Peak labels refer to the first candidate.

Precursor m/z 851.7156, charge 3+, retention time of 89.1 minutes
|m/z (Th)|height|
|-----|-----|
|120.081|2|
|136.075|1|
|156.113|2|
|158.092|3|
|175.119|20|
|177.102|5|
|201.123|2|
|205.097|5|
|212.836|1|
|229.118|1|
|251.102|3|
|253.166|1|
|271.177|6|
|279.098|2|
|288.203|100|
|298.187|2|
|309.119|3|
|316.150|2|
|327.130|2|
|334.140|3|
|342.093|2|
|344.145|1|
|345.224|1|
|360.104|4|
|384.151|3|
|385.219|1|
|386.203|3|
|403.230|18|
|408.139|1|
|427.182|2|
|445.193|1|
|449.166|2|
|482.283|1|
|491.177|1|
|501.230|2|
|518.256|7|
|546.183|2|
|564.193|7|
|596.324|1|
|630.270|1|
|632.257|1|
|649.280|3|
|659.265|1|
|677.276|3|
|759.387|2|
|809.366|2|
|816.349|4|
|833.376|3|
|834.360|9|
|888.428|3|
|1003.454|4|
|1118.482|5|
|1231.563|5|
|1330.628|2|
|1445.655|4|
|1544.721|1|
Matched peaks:
  175.119 y1 +R
  288.203 y2 +L
  345.224 y3 +G
  482.283 y4 +H
  596.324 y5 +N
  759.387 y6 +Y
  888.428 y7 +E
  1003.454 y8 +D
  1118.482 y9 +D
  1231.563 y10 +L
  1330.628 y11 +V
  1445.655 y12 +D
  1544.721 y13 +V
  501.230 b5
  158.092 y1-NH3
  271.177 y2-NH3
  327.130 b3-H2O
  384.151 b4-H2O
  201.123 internal-TV
  229.118 internal-LD
  251.102 internal-DY-CO
  279.098 internal-DY
  316.150 internal-TVD
  342.093 internal-DDE-H2O
  344.145 internal-LDD
  360.104 internal-DDE
  408.139 internal-DYE
  445.193 internal-ETVD
  136.075 Imm-Y
Suggested sequence: ESQGVDYETVDVLDDEYNHGLR
Reliability: 0.99
Chemical formula: C108H161N29O43; Theoretical neutral mass: 2552.1303 Da; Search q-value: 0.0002; Measured neutral mass: 2552.125 Da; Order taken from the database: E1-V5, D6-T9

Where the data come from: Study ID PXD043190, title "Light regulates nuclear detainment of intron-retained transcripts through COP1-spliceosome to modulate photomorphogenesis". The sample material stems from Arabidopsis thaliana. Sample conditions: genotype: DCS2 overexpression (YFP tag); treatment: immunoprecipitation bait DCS2 (YFP tag). Proteins were digested with trypsin. Measured on Orbitrap Fusion (HCD).